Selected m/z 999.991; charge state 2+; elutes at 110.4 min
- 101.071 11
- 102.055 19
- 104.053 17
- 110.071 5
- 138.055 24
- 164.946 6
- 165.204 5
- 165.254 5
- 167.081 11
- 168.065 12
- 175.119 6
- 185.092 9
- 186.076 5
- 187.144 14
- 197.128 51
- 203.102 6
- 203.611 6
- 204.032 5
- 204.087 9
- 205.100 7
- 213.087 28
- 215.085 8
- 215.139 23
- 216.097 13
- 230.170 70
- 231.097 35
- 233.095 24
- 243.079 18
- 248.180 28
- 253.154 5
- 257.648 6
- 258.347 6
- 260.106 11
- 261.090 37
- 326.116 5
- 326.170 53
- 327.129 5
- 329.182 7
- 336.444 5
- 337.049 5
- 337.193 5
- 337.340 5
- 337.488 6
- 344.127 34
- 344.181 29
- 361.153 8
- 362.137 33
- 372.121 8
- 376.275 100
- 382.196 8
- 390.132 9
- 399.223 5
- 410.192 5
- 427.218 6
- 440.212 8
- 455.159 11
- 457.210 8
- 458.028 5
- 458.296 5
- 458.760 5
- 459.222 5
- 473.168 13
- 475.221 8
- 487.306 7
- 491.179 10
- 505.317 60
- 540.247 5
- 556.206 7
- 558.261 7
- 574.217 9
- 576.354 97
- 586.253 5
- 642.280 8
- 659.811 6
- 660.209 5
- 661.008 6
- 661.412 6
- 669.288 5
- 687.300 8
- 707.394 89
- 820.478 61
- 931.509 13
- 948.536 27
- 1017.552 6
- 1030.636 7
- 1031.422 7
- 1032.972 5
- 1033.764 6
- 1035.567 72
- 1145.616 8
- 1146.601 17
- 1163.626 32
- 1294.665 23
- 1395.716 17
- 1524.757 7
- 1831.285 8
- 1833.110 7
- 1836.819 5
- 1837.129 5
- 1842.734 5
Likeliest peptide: LTEMETMQSQLMAEK[+229.1629]
Reliability: 0.99
Mods: a TMT 6/10/11-plex tag on K15
Calculated monoisotopic mass: 1997.9675 Da
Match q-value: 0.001
Protein: Myosin-9 (Myh9, Q8VDD5)
Residues the ladder does not order: L1-T2
Annotated peaks:
101.07	imm(Q)
102.06	imm(E)
104.05	imm(M)
187.14	a2
197.13	b2-H2O
203.10	int. TE-CO
205.10	int. TM-CO
213.09	int. TE-H2O
215.09	int. TM-H2O
215.14	b2
216.10	int. QS
230.17	tag ion
231.10	int. TE
233.10	int. TM
243.08	int. EM-H2O
260.11	int. MQ
261.09	int. EM
326.17	b3-H2O
329.18	int. SQL
344.13	int. TEM-H2O
344.18	b3
361.15	int. TMQ
362.14	int. TEM
372.12	int. EME-H2O
376.28	y1
390.13	int. EME
457.21	b4-H2O
475.22	b4
487.31	y2-H2O
491.18	int. TEME
505.32	y2
576.35	y3
586.25	b5-H2O
687.30	b6-H2O
707.39	y4
820.48	y5
931.51	y6-NH3
948.54	y6
1017.55	y7-H2O
1035.57	y7
1145.62	y8-H2O
1146.60	y8-NH3
1163.63	y8
1294.67	y9
1395.72	y10
1524.76	y11

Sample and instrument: The sample under study is from Mus musculus. Sample conditions: material: primary lung fibroblasts; tmt channels: control, hypoosmotic, hyperosmotic, low temperature, high temperature (duplicates) mixed in one run. The enzyme used for digestion was trypsin. How were the spectra acquired? On Q Exactive, using HCD.